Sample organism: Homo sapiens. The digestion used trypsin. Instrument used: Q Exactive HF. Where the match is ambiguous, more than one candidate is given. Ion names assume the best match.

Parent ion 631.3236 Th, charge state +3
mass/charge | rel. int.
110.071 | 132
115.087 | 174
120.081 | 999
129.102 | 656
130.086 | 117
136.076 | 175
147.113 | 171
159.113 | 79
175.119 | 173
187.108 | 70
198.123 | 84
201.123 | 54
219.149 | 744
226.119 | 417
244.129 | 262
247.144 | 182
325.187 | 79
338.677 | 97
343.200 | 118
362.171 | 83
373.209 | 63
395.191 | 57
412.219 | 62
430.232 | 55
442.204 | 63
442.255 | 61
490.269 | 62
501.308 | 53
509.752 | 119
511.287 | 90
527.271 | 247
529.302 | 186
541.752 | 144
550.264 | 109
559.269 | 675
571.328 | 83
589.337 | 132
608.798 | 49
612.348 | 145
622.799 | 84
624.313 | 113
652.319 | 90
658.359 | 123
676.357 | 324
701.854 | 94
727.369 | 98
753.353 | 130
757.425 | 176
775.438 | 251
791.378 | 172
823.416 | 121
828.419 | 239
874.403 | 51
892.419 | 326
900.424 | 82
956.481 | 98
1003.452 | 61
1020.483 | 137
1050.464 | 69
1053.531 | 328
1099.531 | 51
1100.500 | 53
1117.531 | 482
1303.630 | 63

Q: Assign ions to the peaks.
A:
- 147.113: y1 +K
- 373.209: y3 +PE
- 187.108: y3++
- 338.677: y5++ +M[Oxidation]R
- 791.378: y6 +D
- 892.419: y7 +T
- 1020.483: y8 +Q
- 1117.531: y9 +P
- 559.269: y9++
- 608.798: y10++ +V
- 1303.630: y11 +S
- 652.319: y11++
- 701.854: y12++ +V
- 823.416: y14++ +DK
- 247.144: b2 +FV
- 362.171: b3 +D
- 490.269: b4 +K
- 589.337: b5 +V
- 775.438: b7 +SV
- 129.102: y1-H2O
- 130.086: y1-NH3
- 612.348: y5-CH4SO
- 727.369: y6-CH4SO
- 828.419: y7-CH4SO
- 874.403: y7-H2O
- 956.481: y8-CH4SO
- 1003.452: y8-NH3
- 1053.531: y9-CH4SO
- 1099.531: y9-H2O
- 1100.500: y9-NH3
- 527.271: y9-CH4SO++
- 550.264: y9-H2O++
- 571.328: b5-H2O
- 658.359: b6-H2O
- 757.425: b7-H2O
- 219.149: a2
- 198.123: int. PQ-CO
- 226.119: int. PQ
- 244.129: int. DK
- 325.187: int. VPQ
- 343.200: int. VDK
- 412.219: int. SVPQ
- 430.232: int. DKVS
- 120.081: imm. F

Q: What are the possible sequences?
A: FVDKVSVPQTDM[Oxidation]RPEK (prob. 99%)

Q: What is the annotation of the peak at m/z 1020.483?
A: m/z 1020.483: y8, the last 8 residues (QTDMRPEK), charge 1+.